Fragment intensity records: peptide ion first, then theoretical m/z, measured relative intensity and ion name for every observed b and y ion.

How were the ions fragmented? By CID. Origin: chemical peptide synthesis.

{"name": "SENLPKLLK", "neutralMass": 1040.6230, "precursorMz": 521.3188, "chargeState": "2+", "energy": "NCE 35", "x": [147.11,217.08,251.19,260.20,299.72,331.12,335.18,356.26,373.28,391.72,413.28,444.21,448.27,477.80,501.38,541.26,598.43,669.36,711.51,782.44,825.56,895.52,954.60], "abundance": [0.003,0.210,0.001,0.052,0.002,0.284,0.003,0.005,0.072,0.005,0.496,0.166,0.005,0.061,0.032,0.016,1.000,0.013,0.192,0.115,0.462,0.303,0.003], "annotation": ["y1","b2","y4²⁺","y2","y5²⁺","b3","b6²⁺","y6²⁺","y3","b7²⁺","y7²⁺","b4","b8²⁺","y8²⁺","y4","b5","y5","b6","y6","b7","y7","b8","y8"]}

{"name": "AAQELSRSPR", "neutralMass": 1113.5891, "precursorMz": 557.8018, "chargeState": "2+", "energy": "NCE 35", "x": [175.12,271.14,272.17,358.21,359.20,400.18,422.22,513.27,522.28,600.30,602.34,756.40,843.43,844.46,940.48], "abundance": [0.601,0.451,0.461,1.000,0.745,0.504,0.104,0.503,0.514,0.243,0.299,0.558,0.250,0.231,0.209], "annotation": ["y1","b3","y2","y6²⁺","y3","b4","b8²⁺","b5","y9²⁺","b6","y5","b7","b8","y7","b9"]}

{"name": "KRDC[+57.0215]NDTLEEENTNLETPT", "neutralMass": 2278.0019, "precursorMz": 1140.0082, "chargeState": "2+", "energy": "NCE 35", "x": [318.17,400.23,447.21,560.26,560.29,566.76,631.28,674.30,674.34,775.38,789.33,803.34,860.37,889.43,890.38,916.91,981.43,1003.46,1018.47,1075.96,1080.48,1132.51,1147.51,1261.55,1276.55,1389.64,1390.59,1490.69,1504.63,1605.68,1605.71,1719.72,1719.76,1832.81,1879.79,1961.85,1994.81], "abundance": [0.004,0.049,0.006,0.021,0.021,0.003,0.007,0.061,0.061,0.021,0.538,0.041,0.129,0.036,0.123,0.168,1.000,0.218,0.152,0.010,0.134,0.074,0.014,0.274,0.023,0.016,0.260,0.054,0.104,0.057,0.057,0.056,0.056,0.047,0.018,0.082,0.007], "annotation": ["y3","b3","y4","b4","y5","b9²⁺","b10²⁺","b5","y6","y7","b6","b13²⁺","b14²⁺","y8","b7","b15²⁺","b16²⁺","b8","y9","y18²⁺","b18²⁺","b9","y10","b10","y11","y12","b11","y13","b12","b13","y14","b14","y15","b15","y16","b16","y17"]}

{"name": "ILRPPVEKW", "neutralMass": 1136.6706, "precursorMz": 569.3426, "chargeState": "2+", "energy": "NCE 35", "x": [205.10,227.18,281.16,289.19,333.19,338.73,378.21,383.28,403.25,456.26,462.23,467.30,512.80,577.38,658.36,676.45,755.41,805.49,911.51,933.59,1024.59], "abundance": [0.110,0.040,0.005,0.009,0.123,0.010,0.010,0.363,0.049,0.059,0.102,0.255,0.042,0.004,0.019,0.412,0.287,1.000,0.072,0.382,0.008], "annotation": ["y1","b2","y4²⁺","b5²⁺","y2","b6²⁺","y6²⁺","b3","b7²⁺","y7²⁺","y3","b8²⁺","y8²⁺","b5","y5","b6","y6","b7","y7","b8","y8"]}

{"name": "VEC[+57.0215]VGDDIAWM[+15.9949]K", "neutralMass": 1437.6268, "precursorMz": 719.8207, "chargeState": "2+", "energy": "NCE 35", "x": [229.12,294.15,389.15,390.19,480.23,488.22,525.75,545.24,551.26,605.77,660.27,664.35,670.29,775.29,779.38,888.38,894.40,951.42,959.41,1050.49,1145.49,1210.52,1292.53,1339.57], "abundance": [0.042,0.134,0.283,0.024,0.437,0.162,0.007,0.055,0.406,1.000,0.095,0.121,0.048,0.059,0.142,0.263,0.182,1.000,0.300,0.366,0.202,0.219,0.084,0.002], "annotation": ["b2","y2","b3","y6²⁺","y3","b4","y9²⁺","b5","y4","y10²⁺","b6","y5","y11²⁺","b7","y6","b8","y7","y8","b9","y9","b10","y10","b11","y11"]}

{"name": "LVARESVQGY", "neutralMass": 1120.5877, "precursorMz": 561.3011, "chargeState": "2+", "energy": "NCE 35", "x": [182.08,213.16,239.10,284.20,285.17,328.69,367.16,378.22,419.71,440.30,442.25,455.22,466.23,470.76,553.26,569.34,656.37,682.30,755.44,838.41,883.50,909.44,940.52,1008.51], "abundance": [0.238,0.128,0.525,0.035,0.007,0.020,0.357,0.039,0.072,0.101,0.393,0.026,0.118,0.650,0.678,0.090,0.175,0.060,0.899,0.066,1.000,0.431,0.207,0.052], "annotation": ["y1","b2","y2","b3","b5²⁺","b6²⁺","y3","b7²⁺","y7²⁺","b4","b8²⁺","y8²⁺","y4","b9²⁺","y5","b5","b6","y6","b7","y7","b8","y8","b9","y9"]}

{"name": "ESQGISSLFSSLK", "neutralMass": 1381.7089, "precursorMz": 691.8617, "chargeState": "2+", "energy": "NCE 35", "x": [217.08,260.20,345.14,347.23,391.23,402.16,434.26,491.28,515.25,581.33,583.82,602.28,627.34,694.41,781.45,802.39,868.48,949.46,981.56,1036.49,1038.58,1123.53,1166.64,1236.61,1253.67], "abundance": [0.002,0.012,0.010,0.049,0.001,0.016,0.127,0.001,0.095,0.132,0.205,0.021,0.019,0.001,0.171,0.021,1.000,0.030,0.058,0.013,0.158,0.006,0.010,0.012,0.001], "annotation": ["b2","y2","b3","y3","y7²⁺","b4","y4","y9²⁺","b5","y5","y11²⁺","b6","y12²⁺","y6","y7","b8","y8","b9","y9","b10","y10","b11","y11","b12","y12"]}

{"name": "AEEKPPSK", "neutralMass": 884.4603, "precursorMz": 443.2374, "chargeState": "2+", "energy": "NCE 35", "x": [147.11,201.09,234.14,278.68,330.13,331.20,343.20,370.18,407.72,428.25,458.22,555.28,556.35,652.33,685.39,739.36], "abundance": [0.024,0.220,0.023,0.025,1.000,0.141,0.065,0.007,0.209,0.350,0.010,0.019,0.181,0.034,0.416,0.090], "annotation": ["y1","b2","y2","y5²⁺","b3","y3","y6²⁺","b7²⁺","y7²⁺","y4","b4","b5","y5","b6","y6","b7"]}

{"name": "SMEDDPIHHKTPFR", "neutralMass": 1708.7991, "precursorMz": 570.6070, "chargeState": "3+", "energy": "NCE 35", "x": [161.60,175.12,210.12,219.08,260.65,322.19,324.70,348.12,393.22,419.24,461.75,463.15,463.19,518.30,520.29,531.72,566.82,578.18,595.77,624.34,646.29,648.38,675.23,681.85,746.37,768.35,785.44,788.31,811.89,922.50,925.37,1035.58,1062.43,1247.66], "abundance": [0.001,0.004,0.001,0.056,0.001,0.001,0.005,0.031,0.042,0.035,0.084,0.020,0.020,0.013,0.055,0.008,0.002,0.011,0.021,0.102,0.018,0.030,0.002,0.309,1.000,0.008,0.039,0.006,0.017,0.011,0.011,0.001,0.002,0.001], "annotation": ["y2²⁺","y1","y3²⁺","b2","y4²⁺","y2","y5²⁺","b3","y6²⁺","y3","y7²⁺","b4","b8²⁺","y8²⁺","y4","b9²⁺","y9²⁺","b5","b10²⁺","y10²⁺","b11²⁺","y5","b6","y11²⁺","y12²⁺","b13²⁺","y6","b7","y13²⁺","y7","b8","y8","b9","y10"]}

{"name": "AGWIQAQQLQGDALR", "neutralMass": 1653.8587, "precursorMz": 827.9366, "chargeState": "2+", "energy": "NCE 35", "x": [288.20,315.15,359.24,428.23,450.75,474.27,531.29,550.30,556.29,614.33,627.32,659.35,670.87,755.38,763.91,772.43,792.42,883.44,900.49,996.53,1028.55,1099.59,1124.58,1181.61,1227.64,1296.63,1340.73,1367.67,1480.75,1526.81], "abundance": [0.081,0.276,0.279,0.234,0.003,0.140,1.000,0.007,0.196,0.065,0.279,0.795,0.274,0.349,0.164,0.645,0.016,0.359,0.587,0.455,0.651,0.917,0.506,0.087,0.642,0.149,0.065,0.087,0.138,0.001], "annotation": ["y2","b3","y3","b4","y8²⁺","y4","y5","y10²⁺","b5","y11²⁺","b6","y6","y12²⁺","b7","y13²⁺","y7","y14²⁺","b8","y8","b9","y9","y10","b10","b11","y11","b12","y12","b13","b14","y13"]}

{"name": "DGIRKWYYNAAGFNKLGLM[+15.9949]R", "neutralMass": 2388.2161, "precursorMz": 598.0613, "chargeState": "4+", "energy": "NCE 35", "x": [173.06,175.12,218.12,221.62,245.15,246.63,283.17,285.67,286.14,303.18,307.16,322.15,332.19,351.20,361.52,367.22,378.71,398.55,399.53,423.21,424.24,435.24,436.57,442.24,446.89,460.24,492.26,497.78,526.29,541.77,545.28,595.63,597.33,598.80,605.34,607.30,633.33,634.31,652.34,654.35,669.83,690.03,698.34,733.44,735.88,739.73,756.42,758.74,771.88,817.41,828.90,847.48,892.95,910.45,919.48,949.49,974.50,994.55,1034.54,1051.57,1052.55,1082.54,1122.61,1137.60,1193.65,1196.58,1267.62,1307.69,1338.66,1395.68,1542.75], "abundance": [0.002,0.027,0.004,0.002,0.018,0.019,0.007,0.022,0.022,0.141,0.020,0.079,0.012,0.015,0.020,0.059,0.037,0.027,0.037,0.020,0.064,0.084,0.033,0.065,0.138,0.104,1.000,0.056,0.211,0.743,0.090,0.006,0.014,0.017,0.525,0.096,0.521,0.406,0.130,0.538,0.204,0.156,0.139,0.136,0.315,0.102,0.087,0.118,0.264,0.139,0.440,0.076,0.580,0.037,0.066,0.013,0.010,0.014,0.021,0.018,0.013,0.039,0.009,0.001,0.002,0.012,0.010,0.001,0.006,0.003,0.003], "annotation": ["b2","y1","y3²⁺","b4²⁺","y6³⁺","y4²⁺","y7³⁺","b5²⁺","b3","y5²⁺","b7³⁺","y2","y8³⁺","y9³⁺","b8³⁺","y6²⁺","b6²⁺","y11³⁺","b9³⁺","b10³⁺","y7²⁺","y3","y12³⁺","b4","b11³⁺","b7²⁺","y4","y8²⁺","y9²⁺","b8²⁺","y14³⁺","b15³⁺","y11²⁺","b9²⁺","y5","y15³⁺","b16³⁺","b10²⁺","b17³⁺","y12²⁺","b11²⁺","b18³⁺","b12²⁺","y6","y13²⁺","y18³⁺","b6","y19³⁺","b13²⁺","y14²⁺","b14²⁺","y7","b15²⁺","y15²⁺","b7","b16²⁺","y16²⁺","y8","b18²⁺","y9","y17²⁺","b8","y10","y19²⁺","y11","b9","b10","y12","b11","b12","b13"]}